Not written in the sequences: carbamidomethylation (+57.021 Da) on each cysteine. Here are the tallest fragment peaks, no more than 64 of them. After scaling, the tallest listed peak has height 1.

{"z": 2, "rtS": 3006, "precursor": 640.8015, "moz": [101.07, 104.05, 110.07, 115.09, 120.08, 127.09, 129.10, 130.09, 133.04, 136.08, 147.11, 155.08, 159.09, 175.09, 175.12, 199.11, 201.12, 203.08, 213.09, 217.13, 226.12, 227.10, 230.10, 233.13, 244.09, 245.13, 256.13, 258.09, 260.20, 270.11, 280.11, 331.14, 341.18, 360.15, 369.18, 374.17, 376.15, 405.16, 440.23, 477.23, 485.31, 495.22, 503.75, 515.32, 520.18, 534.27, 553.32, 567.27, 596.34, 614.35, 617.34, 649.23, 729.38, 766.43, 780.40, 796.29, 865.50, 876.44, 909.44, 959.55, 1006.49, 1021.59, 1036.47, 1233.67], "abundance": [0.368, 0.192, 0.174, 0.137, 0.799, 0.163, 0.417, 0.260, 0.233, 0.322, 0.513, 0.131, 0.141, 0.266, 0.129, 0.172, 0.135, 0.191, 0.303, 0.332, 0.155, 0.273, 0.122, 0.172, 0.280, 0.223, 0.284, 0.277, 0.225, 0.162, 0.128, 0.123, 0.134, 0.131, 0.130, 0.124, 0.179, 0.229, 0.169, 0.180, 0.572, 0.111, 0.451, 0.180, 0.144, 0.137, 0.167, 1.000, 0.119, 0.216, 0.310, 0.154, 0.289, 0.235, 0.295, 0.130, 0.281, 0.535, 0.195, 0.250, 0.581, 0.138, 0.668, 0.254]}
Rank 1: FPCFDEPQLK
Posterior probability: 99%
PTMs: only the fixed ones; Molecular formula: C59H85N13O17S; Monoisotopic mass: 1279.5907 Da; Backbone bonds with an ion: 8 of 9; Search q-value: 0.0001; Cleavage: one end was not made by the enzyme
Explained peaks:
y1 +K 147.11
y2 +L 260.20
y4 +PQ 485.31
y5 +E 614.35
y6 +D 729.38
y7 +F 876.44
y8 +C 1036.47
y9 2+ +P 567.27
b2 +FP 245.13
b3 +C 405.16
b6 +FDE 796.29
y1-H2O 129.10
y1-NH3 130.09
y5-H2O 596.34
a2 217.13
int(PCFD) 520.18
int(PCFDE) 649.23
immonium Q 101.07
immonium F 120.08
immonium C(cam) 133.04

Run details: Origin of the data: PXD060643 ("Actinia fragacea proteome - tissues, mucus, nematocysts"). Taxonomy: Actinia fragacea. Sample details: extract: SDT buffer protein extract, trypsin digest. Proteins were cut into peptides with trypsin. Note that the data were acquired on Q Exactive HF with HCD fragmentation.